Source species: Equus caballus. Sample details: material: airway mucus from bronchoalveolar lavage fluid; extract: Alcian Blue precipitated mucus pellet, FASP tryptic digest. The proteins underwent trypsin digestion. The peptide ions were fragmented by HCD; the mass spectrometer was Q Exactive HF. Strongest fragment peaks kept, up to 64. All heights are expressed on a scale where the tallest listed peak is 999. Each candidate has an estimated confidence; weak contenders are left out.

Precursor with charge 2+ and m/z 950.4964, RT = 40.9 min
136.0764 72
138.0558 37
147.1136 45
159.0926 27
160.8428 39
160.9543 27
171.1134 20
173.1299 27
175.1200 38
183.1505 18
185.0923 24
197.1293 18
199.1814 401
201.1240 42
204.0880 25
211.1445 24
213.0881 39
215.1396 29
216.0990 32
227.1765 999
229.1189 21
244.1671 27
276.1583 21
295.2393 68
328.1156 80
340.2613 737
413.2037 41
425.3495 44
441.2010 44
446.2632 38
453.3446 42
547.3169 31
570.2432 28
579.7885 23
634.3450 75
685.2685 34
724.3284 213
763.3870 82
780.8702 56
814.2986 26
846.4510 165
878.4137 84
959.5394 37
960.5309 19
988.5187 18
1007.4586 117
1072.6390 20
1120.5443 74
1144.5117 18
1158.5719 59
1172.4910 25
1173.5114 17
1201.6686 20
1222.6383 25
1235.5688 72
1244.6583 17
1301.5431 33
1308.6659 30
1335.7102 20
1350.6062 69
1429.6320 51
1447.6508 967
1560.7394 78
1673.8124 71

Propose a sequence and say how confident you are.
IILLPDDIEDESTGLEK
Confidence in the match: secure

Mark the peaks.
147.11 y1, 171.11 GL internal, 183.15 LP-CO internal, 185.09 PD-CO internal, 199.18 a2, 201.12 DI-CO internal, 211.14 LP internal, 213.09 PD internal, 227.18 b2, 229.12 DI internal, 276.16 y2, 328.12 PDD internal, 340.26 b3, 425.35 a4, 441.20 LPDD internal, 446.26 y4, 453.34 b4, 547.32 y5, 570.24 PDDIE internal, 634.35 y6, 685.27 PDDIED internal, 724.33 y13²⁺, 763.39 y7, 780.87 y14²⁺, 878.41 y8, 1007.46 y9, 1120.54 y10, 1235.57 y11, 1350.61 y12, 1429.63 y13-H2O, 1447.65 y13, 1560.74 y14, 1673.81 y15

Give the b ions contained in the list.
b2, b3 and b4.

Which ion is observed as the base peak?
The identity of the m/z 227.1765 peak is b2: the first 2 residues (II), charge 1+.